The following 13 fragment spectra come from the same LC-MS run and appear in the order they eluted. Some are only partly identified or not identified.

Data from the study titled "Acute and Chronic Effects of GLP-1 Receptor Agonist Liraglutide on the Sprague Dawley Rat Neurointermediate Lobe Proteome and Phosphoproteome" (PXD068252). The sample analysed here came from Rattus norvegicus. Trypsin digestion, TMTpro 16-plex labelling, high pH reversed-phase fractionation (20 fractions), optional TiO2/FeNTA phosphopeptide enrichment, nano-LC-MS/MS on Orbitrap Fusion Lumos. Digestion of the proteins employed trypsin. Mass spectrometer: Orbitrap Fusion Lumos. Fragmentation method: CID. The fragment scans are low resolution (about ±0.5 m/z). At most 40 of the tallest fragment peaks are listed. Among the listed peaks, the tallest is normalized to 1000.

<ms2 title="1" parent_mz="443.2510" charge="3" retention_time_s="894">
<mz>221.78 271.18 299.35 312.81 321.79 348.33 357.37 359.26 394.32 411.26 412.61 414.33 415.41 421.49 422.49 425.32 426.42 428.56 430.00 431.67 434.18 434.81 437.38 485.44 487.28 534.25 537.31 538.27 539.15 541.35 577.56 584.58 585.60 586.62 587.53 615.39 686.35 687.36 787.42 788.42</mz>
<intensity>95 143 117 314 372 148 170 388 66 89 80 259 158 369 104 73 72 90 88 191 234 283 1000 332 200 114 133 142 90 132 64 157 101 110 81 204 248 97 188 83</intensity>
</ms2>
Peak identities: precursor-H2O³⁺ (437.38) | y3 (359.26) | b3²⁺ (321.79) | b5²⁺ (421.49) | b6²⁺ (485.44) | a1 (414.33) | y6 (686.35) | y5 (615.39) | y4 (487.28) | y7 (787.42) | b4²⁺ (357.37) | b4-H2O²⁺ (348.33) | b2²⁺ (271.18) | b2 (541.35) | y5-H2O²⁺ (299.35) | y6+i (687.36) | b1²⁺ (221.78) | y7+i (788.42) | y7²⁺ (394.32) | b8²⁺ (577.56)
Best candidate: [+304.2071]-HVTAQQPSR
How sure: 99%
Chemical formula: C50[13C]7H95N17[15N]2O17 | Monoisotopic mass: 1326.7329 Da | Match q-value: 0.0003 | From protein: Heterogeneous nuclear ribonucleoprotein D-like (Hnrnpdl, A0A0G2KAZ7) | Location: 60-68 | Taxon: Rattus norvegicus | Order not fixed by the main ion series: P7-S8

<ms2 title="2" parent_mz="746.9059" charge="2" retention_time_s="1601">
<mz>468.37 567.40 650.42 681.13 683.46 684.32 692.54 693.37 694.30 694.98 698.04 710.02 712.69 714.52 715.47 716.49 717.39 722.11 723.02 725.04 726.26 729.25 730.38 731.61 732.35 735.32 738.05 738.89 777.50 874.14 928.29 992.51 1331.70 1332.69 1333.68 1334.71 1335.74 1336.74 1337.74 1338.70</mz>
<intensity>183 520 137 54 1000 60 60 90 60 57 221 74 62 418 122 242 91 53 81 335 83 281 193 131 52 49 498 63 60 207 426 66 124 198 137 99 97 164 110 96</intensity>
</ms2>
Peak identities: precursor-H2O²⁺ (738.05) | y6 (716.49) | y6+i (717.39) | b7 (992.51) | b5 (777.50)
Best candidate: [+304.2071]-GTSNLSQQTPR
How sure: 60%
Competing matches: another sequence or form [40%]

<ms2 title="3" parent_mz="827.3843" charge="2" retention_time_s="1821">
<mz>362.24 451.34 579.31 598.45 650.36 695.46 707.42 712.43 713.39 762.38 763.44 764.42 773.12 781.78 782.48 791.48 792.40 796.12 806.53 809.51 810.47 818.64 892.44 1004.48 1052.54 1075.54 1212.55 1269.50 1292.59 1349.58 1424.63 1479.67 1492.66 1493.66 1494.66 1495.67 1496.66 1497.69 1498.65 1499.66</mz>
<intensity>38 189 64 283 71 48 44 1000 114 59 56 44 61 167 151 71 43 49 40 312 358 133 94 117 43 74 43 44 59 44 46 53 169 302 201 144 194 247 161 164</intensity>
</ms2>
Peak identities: precursor-H2O²⁺ (818.64) | y9 (1004.48) | b7 (892.44) | y10 (1075.54) | b4 (650.36) | b3 (579.31) | y12 (1292.59) | y6 (762.38) | b12 (1479.67) | b11-NH3 (1349.58) | b6 (764.42) | b5 (707.42) | b10 (1269.50) | b8 (1052.54) | b9 (1212.55) | b1 (362.24)
Best candidate: [+304.2071]-GGC[+57.0215]AGGQC[+57.0215]C[+57.0215]GPLR
How sure: 90%
Chemical formula: C58[13C]7H109N21[15N]2O21S3 | Monoisotopic mass: 1652.7506 Da | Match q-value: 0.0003 | From protein: Slit guidance ligand 2 (Slit2, A0A8I6A6K5) | Location: 1497-1509 | Taxon: Rattus norvegicus | Order not fixed by the main ion series: G2-C3, P11-L12

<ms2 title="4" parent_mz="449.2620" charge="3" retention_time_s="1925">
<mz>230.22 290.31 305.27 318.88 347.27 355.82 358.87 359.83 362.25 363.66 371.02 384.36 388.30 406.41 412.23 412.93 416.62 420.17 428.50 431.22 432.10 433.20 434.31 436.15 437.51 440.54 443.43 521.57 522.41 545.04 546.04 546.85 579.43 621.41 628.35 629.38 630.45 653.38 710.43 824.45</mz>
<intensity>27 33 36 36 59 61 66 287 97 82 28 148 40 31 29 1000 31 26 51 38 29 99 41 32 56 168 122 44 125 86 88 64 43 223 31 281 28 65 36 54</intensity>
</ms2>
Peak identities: b7²⁺ (412.93) | b6²⁺ (384.36) | y2 (522.41) | precursor-H2O³⁺ (443.43) | b1 (362.25) | b4 (653.38) | b5²⁺ (355.82) | b7 (824.45) | y3 (579.43) | b5 (710.43) | y3²⁺ (290.31)
Best candidate: [+304.2071]-GGAYGGGAK[+304.2071]
How sure: 99%
Chemical formula: C47[13C]14H98N12[15N]4O17 | Monoisotopic mass: 1344.7647 Da | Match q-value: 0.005 | From protein: Presequence protease, mitochondrial (Pitrm1, A0A0G2K6D5) | Location: 901-909 | Taxon: Rattus norvegicus | Order not fixed by the main ion series: G2-Y4, A8-K9

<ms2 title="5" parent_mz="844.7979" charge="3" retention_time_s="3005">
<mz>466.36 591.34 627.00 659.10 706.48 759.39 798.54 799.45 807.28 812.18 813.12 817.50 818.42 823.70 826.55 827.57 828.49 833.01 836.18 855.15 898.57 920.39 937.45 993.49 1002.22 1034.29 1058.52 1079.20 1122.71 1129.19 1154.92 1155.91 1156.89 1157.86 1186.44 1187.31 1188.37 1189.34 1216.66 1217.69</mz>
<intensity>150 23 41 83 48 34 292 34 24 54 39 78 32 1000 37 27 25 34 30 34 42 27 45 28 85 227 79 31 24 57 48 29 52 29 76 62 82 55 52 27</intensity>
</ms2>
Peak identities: b16²⁺ (1034.29) | y4 (466.36) | y9²⁺ (659.10) | b11 (1216.66) | y5 (898.57) | y19²⁺ (1079.20) | b11+i (1217.69) | b4 (591.34)
Best candidate: [+304.2071]-AGTGPASPSADAM[+15.9949]TVK[+304.2071]PPPR
How sure: 90%
Chemical formula: C97[13C]14H184N26[15N]4O34S | Monoisotopic mass: 2531.3663 Da | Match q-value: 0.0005 | From protein: Contactin-2 (Cntn2, P22063) | Location: 896-915 | Taxon: Rattus norvegicus | Order not fixed by the main ion series: G2-G4, P5-D11, A12-V15, P17-R20

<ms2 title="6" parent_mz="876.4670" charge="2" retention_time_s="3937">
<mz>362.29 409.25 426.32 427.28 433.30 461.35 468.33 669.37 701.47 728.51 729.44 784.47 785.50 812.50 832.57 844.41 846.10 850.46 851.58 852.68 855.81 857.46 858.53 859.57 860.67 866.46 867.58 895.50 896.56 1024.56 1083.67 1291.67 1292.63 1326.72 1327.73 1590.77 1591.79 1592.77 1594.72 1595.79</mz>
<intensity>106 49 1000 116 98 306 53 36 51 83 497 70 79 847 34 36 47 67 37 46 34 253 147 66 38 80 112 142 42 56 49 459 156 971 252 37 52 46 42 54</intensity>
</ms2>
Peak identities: y4 (426.32) | b10 (1326.72) | y12 (1291.67) | b2 (461.35) | b6 (857.46) | b10+i (1327.73) | y12+i (1292.63) | b6+i (858.53) | y8 (895.50) | y4+i (427.28) | precursor-H2O²⁺ (867.58) | b1 (362.29) | a2 (433.30) | b5 (728.51) | y9 (1024.56) | y4-NH3 (409.25) | b8 (1083.67) | y8+i (896.56) | y6 (669.37)
Best candidate: [+304.2071]-GVPGIEPEQDPGPR
How sure: 90%
Chemical formula: C70[13C]7H123N19[15N]2O25 | Monoisotopic mass: 1750.9175 Da | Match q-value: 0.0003 | From protein: Biogenesis of lysosome-related organelles complex 1 subunit 3 (Bloc1s3, D4A3V6) | Location: 212-225 | Taxon: Rattus norvegicus | Order not fixed by the main ion series: P3-I5, P7-E8, Q9-D10, P11-R14

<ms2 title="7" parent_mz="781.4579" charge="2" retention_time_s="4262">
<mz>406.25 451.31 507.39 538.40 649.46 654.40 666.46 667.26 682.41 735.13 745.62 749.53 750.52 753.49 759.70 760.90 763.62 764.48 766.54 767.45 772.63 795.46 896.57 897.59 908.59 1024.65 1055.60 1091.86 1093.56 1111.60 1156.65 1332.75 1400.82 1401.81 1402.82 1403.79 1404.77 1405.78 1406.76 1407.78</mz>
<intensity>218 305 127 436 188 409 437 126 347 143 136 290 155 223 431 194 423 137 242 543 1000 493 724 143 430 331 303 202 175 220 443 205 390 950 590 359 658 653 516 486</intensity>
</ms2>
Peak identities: precursor-H2O²⁺ (772.63) | b5 (896.57) | b4 (767.45) | y4 (795.46) | y7 (1156.65) | y3 (666.46) | y2 (538.40) | y5 (908.59) | b3 (654.40) | b6 (1024.65) | y1 (451.31) | y6 (1055.60) | b4-H2O (749.53) | b7 (1111.60) | b1 (406.25) | y3-NH3 (649.46) | b7-H2O (1093.56) | b4-H2O+i (750.52) | b5+i (897.59) | b2 (507.39) | y3+i (667.26)
Best candidate: [+304.2071]-TTFLEQSK[+304.2071]
How sure: 99%
Chemical formula: C58[13C]14H118N12[15N]4O21 | Monoisotopic mass: 1560.9009 Da | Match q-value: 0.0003 | From protein: ADP-ribosylation factor-related protein 1 (Arfrp1, Q63055) | Location: 31-38 | Taxon: Rattus norvegicus | Order not fixed by the main ion series: none

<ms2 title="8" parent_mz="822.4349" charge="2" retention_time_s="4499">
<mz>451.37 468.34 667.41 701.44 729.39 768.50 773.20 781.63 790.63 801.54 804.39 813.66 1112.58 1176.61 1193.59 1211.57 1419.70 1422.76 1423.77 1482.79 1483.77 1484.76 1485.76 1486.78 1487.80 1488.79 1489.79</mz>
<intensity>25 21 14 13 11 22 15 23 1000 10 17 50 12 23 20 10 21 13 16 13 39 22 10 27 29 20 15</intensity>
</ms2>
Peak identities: precursor-H2O²⁺ (813.66) | y1 (451.37) | y8 (1176.61) | y4 (768.50) | b1 (468.34) | b8 (1193.59) | y3 (667.41) | b4 (729.39)
Best candidate: [+304.2071]-YGGFM[+15.9949]TSEK[+304.2071]
How sure: 90%
Chemical formula: C61[13C]14H116N12[15N]4O22S | Monoisotopic mass: 1642.8522 Da | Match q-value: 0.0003 | From protein: Pro-opiomelanocortin (Pomc, P01194) | Location: 205-213 | Taxon: Rattus norvegicus | Order not fixed by the main ion series: G2-F4, S7-E8

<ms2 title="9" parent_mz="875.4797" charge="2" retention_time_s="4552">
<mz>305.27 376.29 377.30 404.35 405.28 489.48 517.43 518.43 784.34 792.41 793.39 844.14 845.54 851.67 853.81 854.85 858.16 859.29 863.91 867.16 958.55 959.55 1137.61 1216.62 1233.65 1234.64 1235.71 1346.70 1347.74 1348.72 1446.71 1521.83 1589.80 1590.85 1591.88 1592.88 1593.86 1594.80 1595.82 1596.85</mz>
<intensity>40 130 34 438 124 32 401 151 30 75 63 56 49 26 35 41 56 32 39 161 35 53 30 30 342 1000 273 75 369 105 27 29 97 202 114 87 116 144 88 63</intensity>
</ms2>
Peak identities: b1 (404.35) | b2 (517.43) | y11 (1233.65) | b2+i (518.43) | a1 (376.29) | b1+i (405.28) | y7 (792.41) | y12 (1346.70) | b6 (958.55) | a2 (489.48) | y11-NH3 (1216.62)
Best candidate: [+304.2071]-VIPSQESMQLASR
How sure: 90%
Chemical formula: C68[13C]7H129N19[15N]2O24S | Monoisotopic mass: 1748.9416 Da | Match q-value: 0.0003 | From protein: Esterase OVCA2 (Ovca2, A6HGP6) | Location: 181-193 | Taxon: Rattus norvegicus | Order not fixed by the main ion series: P3-E6, S7-R13

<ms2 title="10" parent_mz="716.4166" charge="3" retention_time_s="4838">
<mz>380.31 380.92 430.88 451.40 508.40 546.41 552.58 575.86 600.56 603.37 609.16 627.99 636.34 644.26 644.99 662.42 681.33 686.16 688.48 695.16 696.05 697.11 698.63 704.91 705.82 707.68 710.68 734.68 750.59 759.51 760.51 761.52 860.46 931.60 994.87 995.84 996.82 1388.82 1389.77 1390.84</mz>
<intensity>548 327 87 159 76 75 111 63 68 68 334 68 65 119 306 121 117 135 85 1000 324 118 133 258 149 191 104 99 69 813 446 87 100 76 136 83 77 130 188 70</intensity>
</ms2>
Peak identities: b12²⁺ (695.16) | y4 (759.51) | y4²⁺ (380.31) | y4+i (760.51) | b10²⁺ (609.16) | y1 (451.40) | b12-H2O²⁺ (686.16) | b12 (1388.82) | y3 (662.42) | b11²⁺ (644.26) | b9²⁺ (552.58) | precursor-H2O³⁺ (710.68) | y5 (860.46) | b13-H2O²⁺ (734.68) | y5²⁺ (430.88) | a5 (688.48) | y6 (931.60) | b3 (546.41) | b4 (603.37)
Best candidate: [+304.2071]-AAVGLTGNDIATPPNK[+304.2071]
How sure: 90%
Chemical formula: C82[13C]14H161N21[15N]4O29 | Monoisotopic mass: 2146.2243 Da | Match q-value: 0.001 | From protein: Microtubule-associated protein 4 (Map4, Q5M7W5) | Location: 648-663 | Taxon: Rattus norvegicus | Order not fixed by the main ion series: A1-V3, L5-D9, P14-N15

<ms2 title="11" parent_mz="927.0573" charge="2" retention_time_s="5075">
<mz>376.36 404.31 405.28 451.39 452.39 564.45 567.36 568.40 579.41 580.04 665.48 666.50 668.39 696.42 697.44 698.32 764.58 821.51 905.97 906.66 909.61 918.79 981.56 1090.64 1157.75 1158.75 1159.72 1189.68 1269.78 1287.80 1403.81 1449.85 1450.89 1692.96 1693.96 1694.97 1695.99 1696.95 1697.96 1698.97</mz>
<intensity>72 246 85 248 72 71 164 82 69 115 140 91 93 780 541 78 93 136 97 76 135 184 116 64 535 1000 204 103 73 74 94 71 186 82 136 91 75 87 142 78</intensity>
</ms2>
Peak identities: b3 (696.42) | y8 (1157.75) | y1 (451.39) | b1 (404.31) | b2 (567.36) | y3 (665.48) | a3 (668.39) | y4 (764.58) | b1+i (405.28) | b2+i (568.40) | y9-NH3 (1269.78) | a1 (376.36) | y1+i (452.39) | y2 (564.45) | y10 (1449.85) | y8²⁺ (579.41)
Best candidate: [+304.2071]-VYEPPAQVTLK[+304.2071]
How sure: 99%
Chemical formula: C74[13C]14H143N15[15N]4O23 | Monoisotopic mass: 1852.0955 Da | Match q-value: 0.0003 | From protein: Intercellular adhesion molecule 2 (Icam2, F7F7V6) | Location: 110-120 | Taxon: Rattus norvegicus | Order not fixed by the main ion series: P4-Q7

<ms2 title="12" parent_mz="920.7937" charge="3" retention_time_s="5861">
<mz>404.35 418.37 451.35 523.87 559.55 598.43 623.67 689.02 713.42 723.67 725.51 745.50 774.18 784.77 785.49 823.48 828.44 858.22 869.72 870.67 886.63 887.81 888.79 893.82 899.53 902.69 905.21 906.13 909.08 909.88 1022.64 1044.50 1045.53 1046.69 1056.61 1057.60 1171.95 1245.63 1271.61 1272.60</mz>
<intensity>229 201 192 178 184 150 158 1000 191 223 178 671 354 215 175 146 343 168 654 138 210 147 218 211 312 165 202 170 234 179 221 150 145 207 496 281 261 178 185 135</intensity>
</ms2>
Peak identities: b10²⁺ (689.02) | b11²⁺ (745.50) | y6 (1056.61) | b12²⁺ (774.18) | y4 (828.44) | b6-H2O (899.53) | y6+i (1057.60) | b1 (404.35) | y16²⁺ (1022.64) | b7 (1046.69) | y1 (451.35) | y3 (713.42) | y9 (1271.61) | b9 (1245.63) | y13²⁺ (858.22) | y2 (598.43) | y9+i (1272.60)
Best candidate: [+304.2071]-VPTDEAEAQMLGSADLDDM[+15.9949]K[+304.2071]
How sure: 99%
Chemical formula: C103[13C]14H192N24[15N]4O43S2 | Monoisotopic mass: 2759.3491 Da | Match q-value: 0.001 | From protein: Anion exchange protein 3 (Slc4a3, P23348) | Location: 250-269 | Taxon: Rattus norvegicus | Order not fixed by the main ion series: P2-D4, E5-E7, A8-Q9, S13-A14, D15-L16

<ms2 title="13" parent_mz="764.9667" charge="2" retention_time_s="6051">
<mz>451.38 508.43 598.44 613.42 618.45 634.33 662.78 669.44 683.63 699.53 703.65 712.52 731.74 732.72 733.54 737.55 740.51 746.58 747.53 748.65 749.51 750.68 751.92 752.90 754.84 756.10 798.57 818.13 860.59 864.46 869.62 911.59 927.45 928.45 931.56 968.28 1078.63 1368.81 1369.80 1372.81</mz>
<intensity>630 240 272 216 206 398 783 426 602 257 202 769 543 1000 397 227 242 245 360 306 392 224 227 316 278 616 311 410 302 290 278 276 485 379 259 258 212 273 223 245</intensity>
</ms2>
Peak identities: y1 (451.38) | precursor-H2O²⁺ (756.10) | y3 (669.44) | y4 (798.57) | b5 (860.59) | y5 (911.59) | y2 (598.44) | b6 (931.56) | b7 (1078.63) | b3 (618.45)
Best candidate: [+304.2071]-AELLEAFK[+304.2071]
How sure: 99%
Chemical formula: C59[13C]14H119N11[15N]4O19 | Monoisotopic mass: 1527.9158 Da | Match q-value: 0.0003 | From protein: Hermansky-Pudlak syndrome 3 protein homolog (Hps3, A0A8I5ZU61) | Location: 543-550 | Taxon: Rattus norvegicus | Order not fixed by the main ion series: A1-L3